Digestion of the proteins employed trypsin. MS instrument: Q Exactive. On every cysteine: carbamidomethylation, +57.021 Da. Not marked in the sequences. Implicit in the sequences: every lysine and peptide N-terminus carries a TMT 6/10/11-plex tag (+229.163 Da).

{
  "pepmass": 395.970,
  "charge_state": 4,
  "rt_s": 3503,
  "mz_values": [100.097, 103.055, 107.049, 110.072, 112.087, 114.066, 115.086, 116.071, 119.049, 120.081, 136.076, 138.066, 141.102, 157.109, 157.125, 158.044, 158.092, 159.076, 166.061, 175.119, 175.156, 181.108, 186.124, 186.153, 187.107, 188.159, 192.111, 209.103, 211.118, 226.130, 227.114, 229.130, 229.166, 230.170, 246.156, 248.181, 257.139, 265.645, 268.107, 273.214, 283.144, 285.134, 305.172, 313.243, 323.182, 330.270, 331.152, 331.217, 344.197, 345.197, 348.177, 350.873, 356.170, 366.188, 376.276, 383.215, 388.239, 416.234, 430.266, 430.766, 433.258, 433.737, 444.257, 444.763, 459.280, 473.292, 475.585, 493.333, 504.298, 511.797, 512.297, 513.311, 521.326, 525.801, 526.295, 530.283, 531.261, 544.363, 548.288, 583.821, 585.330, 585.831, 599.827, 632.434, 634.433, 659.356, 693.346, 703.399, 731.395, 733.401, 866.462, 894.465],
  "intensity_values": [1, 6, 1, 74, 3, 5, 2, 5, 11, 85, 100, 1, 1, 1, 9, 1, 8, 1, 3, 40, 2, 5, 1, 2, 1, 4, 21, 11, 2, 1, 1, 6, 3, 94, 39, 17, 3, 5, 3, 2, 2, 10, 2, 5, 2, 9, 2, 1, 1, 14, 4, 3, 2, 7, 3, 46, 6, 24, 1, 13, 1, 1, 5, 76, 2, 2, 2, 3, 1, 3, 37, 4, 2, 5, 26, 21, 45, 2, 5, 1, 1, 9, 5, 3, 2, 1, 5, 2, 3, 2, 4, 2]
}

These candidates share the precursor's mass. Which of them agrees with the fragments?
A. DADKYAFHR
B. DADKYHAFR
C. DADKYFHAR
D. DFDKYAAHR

The answer is C, DADKYFHAR. b and y ions matched in the spectrum: 11 for A, 11 for B, 15 for C and 5 for D.

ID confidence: firm, 99%
Fragment assignments: immonium H = 110.07 | immonium R-NH3 = 112.09 | immonium F = 120.08 | immonium Y = 136.08 | y1-H2O = 157.11 | y1-NH3 = 158.09 | y1 = 175.12 | int(HA-CO) = 181.11 | y3 2+ = 192.11 | int(HA) = 209.10 | y2-NH3 = 229.13 | intact tag = 230.17 | y2 = 246.16 | int(FH-CO) = 257.14 | y4 2+ = 265.65 | int(FH) = 285.13 | b1 = 345.20 | y6 3+ = 350.87 | int(FHA) = 356.17 | y3-NH3 = 366.19 | y3 = 383.22 | a2 = 388.24 | b2 = 416.23 | b4 2+ = 444.76 | int(DK) = 473.29 | int(KY-CO) = 493.33 | int(KY) = 521.33 | y6 2+ = 525.80 | b5 2+ = 526.30 | y4 = 530.28 | b3 = 531.26 | b6 2+ = 599.83 | b7-H2O 2+ = 659.36 | y5 = 693.35